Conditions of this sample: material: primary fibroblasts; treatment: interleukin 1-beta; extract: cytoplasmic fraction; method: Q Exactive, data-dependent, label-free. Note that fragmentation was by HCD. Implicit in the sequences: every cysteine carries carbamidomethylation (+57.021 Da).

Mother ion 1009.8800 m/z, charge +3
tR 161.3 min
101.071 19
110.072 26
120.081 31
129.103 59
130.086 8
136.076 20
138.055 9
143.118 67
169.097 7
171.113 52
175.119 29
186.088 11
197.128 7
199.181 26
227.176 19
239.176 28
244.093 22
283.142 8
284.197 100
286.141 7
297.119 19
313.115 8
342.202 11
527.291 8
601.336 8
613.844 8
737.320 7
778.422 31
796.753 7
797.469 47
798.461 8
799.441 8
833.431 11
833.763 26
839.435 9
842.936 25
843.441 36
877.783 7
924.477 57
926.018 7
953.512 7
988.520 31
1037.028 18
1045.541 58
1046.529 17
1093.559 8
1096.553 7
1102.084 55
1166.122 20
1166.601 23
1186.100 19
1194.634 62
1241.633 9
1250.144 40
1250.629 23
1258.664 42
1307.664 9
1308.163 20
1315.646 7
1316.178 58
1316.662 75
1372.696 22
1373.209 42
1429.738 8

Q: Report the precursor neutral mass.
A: M = (m/z − 1.00728) × 3 = 3026.618 Da.

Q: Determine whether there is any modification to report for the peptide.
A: No, nothing to report.

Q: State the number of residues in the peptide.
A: It has 26 residues.

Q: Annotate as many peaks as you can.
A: 284.197 -> b3, 143.118 -> a2, 1194.634 -> y20²⁺, 1045.541 -> y17²⁺, 1316.178 -> y22²⁺, 924.477 -> y15²⁺, 1102.084 -> y18²⁺, 171.113 -> b2, 797.469 -> y7, 1373.209 -> y23²⁺ isotope, 1258.664 -> y21²⁺, 1250.144 -> y21-NH3²⁺, 843.441 -> y14²⁺ isotope, 988.520 -> y16²⁺, 778.422 -> y13²⁺, 175.119 -> y1, 199.181 -> int. IL-CO, 842.936 -> y14²⁺, 244.093 -> int. DQ, 1372.696 -> y23²⁺, 136.076 -> immonium Y, 1308.163 -> y22-NH3²⁺ isotope, 1166.122 -> y19²⁺, 1186.100 -> y20-NH3²⁺, 101.071 -> immonium Q, 227.176 -> int. IL, 1037.028 -> y17-NH3²⁺, 186.088 -> int. QG, 342.202 -> int. LLD, 1307.664 -> y22-NH3²⁺, 601.336 -> y5, 613.844 -> y10²⁺, 1093.559 -> y18-NH3²⁺, 1096.553 -> y9-NH3, 197.128 -> int. PV

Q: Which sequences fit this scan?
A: {"GILLDQGQLNKYESLELCRPVLQQGR": 0.90}

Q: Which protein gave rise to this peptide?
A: Clathrin heavy chain 1 (CLTC, Q00610), residues 419 to 444.

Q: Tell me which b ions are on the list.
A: b2 and b3.

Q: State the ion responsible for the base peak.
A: You are looking at b3 at m/z 284.197, which corresponds to the first 3 residues (GIL), charge 1+.